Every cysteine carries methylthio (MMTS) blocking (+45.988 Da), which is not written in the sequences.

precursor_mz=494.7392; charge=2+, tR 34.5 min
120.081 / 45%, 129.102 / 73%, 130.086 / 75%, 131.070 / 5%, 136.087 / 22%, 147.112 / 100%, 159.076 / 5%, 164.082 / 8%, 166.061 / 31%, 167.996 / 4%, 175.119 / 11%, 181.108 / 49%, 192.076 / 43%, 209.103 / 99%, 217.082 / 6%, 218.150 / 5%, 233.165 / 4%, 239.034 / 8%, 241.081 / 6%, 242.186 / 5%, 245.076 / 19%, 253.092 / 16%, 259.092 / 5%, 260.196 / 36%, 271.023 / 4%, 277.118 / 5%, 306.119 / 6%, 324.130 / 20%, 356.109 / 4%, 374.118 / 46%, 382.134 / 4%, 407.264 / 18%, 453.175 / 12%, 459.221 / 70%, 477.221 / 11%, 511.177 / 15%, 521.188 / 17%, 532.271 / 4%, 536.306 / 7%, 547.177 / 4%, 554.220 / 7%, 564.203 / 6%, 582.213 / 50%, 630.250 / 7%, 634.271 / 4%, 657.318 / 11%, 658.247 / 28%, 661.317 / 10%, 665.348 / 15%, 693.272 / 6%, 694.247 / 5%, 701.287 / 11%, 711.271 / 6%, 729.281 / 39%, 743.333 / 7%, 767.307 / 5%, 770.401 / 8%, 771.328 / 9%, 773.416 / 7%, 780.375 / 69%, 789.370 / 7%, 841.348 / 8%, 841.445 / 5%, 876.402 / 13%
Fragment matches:
ion	m/z
y1 +K	147.11
y2 +L	260.20
y3 +F	407.26
y4 +E	536.31
y5 +E	665.35
y6 +D	780.38
y7++ +H	459.22
b2 +AH	209.10
b3 +D	324.13
b4 +E	453.18
b5 +E	582.21
b6 +F	729.28
y1-H2O	129.10
y1-NH3	130.09
y2-H2O	242.19
b3-H2O	306.12
b5-H2O	564.20
b6-H2O	711.27
a2	181.11
a5	554.22
a6	701.29
internal DE-CO	217.08
internal EE-H2O	241.08
internal DE	245.08
internal HD	253.09
internal EE	259.09
internal EF	277.12
internal DEE-H2O	356.11
internal DEE	374.12
internal HDE	382.13
internal HDEE	511.18
internal DEEF	521.19
imm F	120.08
Assignment: AHDEEFLK
Match confidence: near certain, 99%
Modifications: none
Calculated monoisotopic mass: 987.4662 Da
Matched intensity: 76%
Likely interfering peptide: LSQEEIDR (2+, m/z 495.25): y1 175.12, y4 532.27, y5 661.32, y6 789.37, y7 876.40

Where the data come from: Derived from Marchantia polymorpha. Digested with trypsin. Setup: Orbitrap Exploris 480, HCD.